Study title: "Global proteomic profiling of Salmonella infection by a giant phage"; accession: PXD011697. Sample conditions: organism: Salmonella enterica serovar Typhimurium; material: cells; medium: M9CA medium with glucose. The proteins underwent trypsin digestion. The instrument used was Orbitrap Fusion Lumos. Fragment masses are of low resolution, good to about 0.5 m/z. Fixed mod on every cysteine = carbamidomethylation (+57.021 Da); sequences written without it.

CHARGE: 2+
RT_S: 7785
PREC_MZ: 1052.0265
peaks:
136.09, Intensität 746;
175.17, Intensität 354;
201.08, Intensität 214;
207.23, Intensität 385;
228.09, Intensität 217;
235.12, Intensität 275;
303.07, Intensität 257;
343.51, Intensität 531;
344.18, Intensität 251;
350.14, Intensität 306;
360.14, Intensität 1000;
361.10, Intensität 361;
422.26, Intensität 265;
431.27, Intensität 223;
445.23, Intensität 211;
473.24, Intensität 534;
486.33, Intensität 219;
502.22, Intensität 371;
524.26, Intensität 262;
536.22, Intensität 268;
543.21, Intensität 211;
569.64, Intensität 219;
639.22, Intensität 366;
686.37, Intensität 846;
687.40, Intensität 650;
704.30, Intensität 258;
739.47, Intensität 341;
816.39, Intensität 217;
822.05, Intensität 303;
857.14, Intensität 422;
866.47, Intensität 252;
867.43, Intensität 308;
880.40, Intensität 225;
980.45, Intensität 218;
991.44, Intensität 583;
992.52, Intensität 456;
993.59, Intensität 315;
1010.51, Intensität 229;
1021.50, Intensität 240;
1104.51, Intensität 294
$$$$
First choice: AVGTAGTAPFGIAGDLSDAANAR, probability 0.90
PTMs: none | Chemical formula: C89H143N27O32 | Theoretical neutral mass: 2102.0392 Da | Precursor mass error: -0.4 ppm | Matched intensity: 17% | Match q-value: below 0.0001
Peak assignments: 175.17 = y1; 360.14 = y3; 431.27 = y4; 502.22 = y5; 704.30 = y7; 228.09 = b3